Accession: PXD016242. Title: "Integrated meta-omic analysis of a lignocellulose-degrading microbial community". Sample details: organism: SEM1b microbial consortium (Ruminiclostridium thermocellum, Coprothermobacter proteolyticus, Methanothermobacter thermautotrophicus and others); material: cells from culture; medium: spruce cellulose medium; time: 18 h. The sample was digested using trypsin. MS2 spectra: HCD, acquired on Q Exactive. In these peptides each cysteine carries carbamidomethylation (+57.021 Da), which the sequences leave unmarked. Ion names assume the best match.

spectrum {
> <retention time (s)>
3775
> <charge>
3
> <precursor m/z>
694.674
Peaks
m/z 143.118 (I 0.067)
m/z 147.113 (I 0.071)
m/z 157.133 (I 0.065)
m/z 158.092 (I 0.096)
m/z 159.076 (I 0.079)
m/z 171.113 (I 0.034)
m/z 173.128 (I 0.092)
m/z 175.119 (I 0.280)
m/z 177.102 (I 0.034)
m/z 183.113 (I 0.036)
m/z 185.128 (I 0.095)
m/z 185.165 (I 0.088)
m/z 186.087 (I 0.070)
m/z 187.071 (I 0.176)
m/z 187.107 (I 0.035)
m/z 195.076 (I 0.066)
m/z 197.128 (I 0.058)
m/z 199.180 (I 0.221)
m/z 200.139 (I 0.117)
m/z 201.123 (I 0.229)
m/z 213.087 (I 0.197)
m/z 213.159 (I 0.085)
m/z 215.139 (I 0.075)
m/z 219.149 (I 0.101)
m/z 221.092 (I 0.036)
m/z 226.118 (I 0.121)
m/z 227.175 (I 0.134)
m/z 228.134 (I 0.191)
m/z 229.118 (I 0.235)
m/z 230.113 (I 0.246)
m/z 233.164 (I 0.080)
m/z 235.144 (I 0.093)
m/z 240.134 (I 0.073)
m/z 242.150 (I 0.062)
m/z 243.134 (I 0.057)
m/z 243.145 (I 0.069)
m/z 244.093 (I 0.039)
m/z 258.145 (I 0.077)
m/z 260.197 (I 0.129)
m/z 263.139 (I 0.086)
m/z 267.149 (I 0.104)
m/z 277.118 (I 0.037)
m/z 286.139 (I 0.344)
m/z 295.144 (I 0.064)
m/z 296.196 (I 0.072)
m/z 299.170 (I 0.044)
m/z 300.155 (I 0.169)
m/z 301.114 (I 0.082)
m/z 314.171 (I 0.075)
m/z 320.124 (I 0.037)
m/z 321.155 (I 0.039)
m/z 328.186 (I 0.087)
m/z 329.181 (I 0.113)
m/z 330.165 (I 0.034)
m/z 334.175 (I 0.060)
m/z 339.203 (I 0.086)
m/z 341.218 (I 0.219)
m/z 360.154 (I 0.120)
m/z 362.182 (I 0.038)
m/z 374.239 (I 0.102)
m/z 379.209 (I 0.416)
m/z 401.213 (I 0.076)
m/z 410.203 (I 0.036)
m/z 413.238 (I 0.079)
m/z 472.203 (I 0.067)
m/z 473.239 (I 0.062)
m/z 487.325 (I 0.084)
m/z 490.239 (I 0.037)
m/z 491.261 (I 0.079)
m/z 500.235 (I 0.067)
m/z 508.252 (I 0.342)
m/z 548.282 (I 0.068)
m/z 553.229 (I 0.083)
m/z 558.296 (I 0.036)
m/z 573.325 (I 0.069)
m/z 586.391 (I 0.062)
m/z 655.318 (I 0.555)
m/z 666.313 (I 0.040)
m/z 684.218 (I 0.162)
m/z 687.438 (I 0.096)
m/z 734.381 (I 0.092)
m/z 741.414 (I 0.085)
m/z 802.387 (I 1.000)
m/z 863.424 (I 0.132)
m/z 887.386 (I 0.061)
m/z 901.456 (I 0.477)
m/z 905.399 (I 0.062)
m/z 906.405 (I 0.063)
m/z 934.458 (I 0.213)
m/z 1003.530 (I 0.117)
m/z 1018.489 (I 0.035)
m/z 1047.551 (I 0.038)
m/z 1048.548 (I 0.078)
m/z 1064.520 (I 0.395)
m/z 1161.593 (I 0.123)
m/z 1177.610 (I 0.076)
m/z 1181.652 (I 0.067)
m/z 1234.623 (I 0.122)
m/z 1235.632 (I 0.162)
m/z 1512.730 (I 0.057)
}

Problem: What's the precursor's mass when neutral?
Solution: 2081.000 Da, from (m/z − 1.00728) × 3.

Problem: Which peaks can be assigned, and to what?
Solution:
175.12,y1
379.21,y3
508.25,y4
655.32,y5
802.39,y6
901.46,y7
1064.52,y8
1177.61,y9
1234.62,y10
187.07,b2
286.14,b3
500.24,b5
905.40,b10
1018.49,b11
158.09,y1-NH3
362.18,y3-NH3
490.24,y4-H2O
887.39,b10-H2O
159.08,a2
258.15,a3
186.09,int AGG
244.09,int DAG
301.11,int DAGG
314.17,int DVV
334.18,int YGL
906.41,b10 M+1
1235.63,y10 M+1

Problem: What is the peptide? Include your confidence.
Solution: ADVVDAGGYGLYVFFEGFR
Est. probability: 90%

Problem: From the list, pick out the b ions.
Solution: b2, b3, b5, b10 and b11.

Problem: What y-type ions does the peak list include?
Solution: y1, y3, y4, y5, y6, y7, y8, y9 and y10.

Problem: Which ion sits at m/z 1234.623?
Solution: m/z 1234.623 is due to y10, that is, the last 10 residues (GLYVFFEGFR), charge 1+.